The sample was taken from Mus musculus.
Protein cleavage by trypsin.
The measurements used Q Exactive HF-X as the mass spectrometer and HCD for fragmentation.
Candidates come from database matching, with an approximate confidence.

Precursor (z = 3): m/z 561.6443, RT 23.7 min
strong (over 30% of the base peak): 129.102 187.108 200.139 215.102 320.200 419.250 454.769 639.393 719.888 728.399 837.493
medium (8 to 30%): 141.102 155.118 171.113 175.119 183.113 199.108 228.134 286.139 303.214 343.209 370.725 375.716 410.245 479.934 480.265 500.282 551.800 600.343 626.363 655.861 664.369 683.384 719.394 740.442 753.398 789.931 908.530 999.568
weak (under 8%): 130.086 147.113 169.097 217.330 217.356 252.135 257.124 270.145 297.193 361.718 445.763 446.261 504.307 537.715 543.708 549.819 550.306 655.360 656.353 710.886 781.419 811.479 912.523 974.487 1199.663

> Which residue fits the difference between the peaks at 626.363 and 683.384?
A residue mass of 57.021, that of glycine (G), matches the observed gap of 57.021.

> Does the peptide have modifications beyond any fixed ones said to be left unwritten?
No reportable modification.

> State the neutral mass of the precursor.
Subtract 1.00728 from the m/z and multiply the result by 3: 1681.911 Da.

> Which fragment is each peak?
y1 175.119; y2 303.214; y5 626.363; y6 683.384; y7 811.479; y8 912.523; y9 999.568; y9^2 500.282; y10^2 549.819; y11 1199.663; y11^2 600.343; y12^2 664.369; y13^2 728.399; b2 228.134; y12-18^2 655.360; y12-17^2 655.861; y13-18^2 719.394; y13-17^2 719.888; b7-18 753.398; a2 200.139; internal GPP 252.135

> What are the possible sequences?
NIQQTVSTKGPPEKR
Chance of being right: 0.99

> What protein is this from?
Mediator of RNA polymerase II transcription subunit 6 (Med6, Q921D4), residues 228 to 242.

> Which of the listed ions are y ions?
y1, y2, y5, y6, y7, y8, y9, y10, y11, y12 and y13.

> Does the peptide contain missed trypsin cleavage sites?
Missed cleavage count: 2; located after K9 and K14.

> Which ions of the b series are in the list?
b2.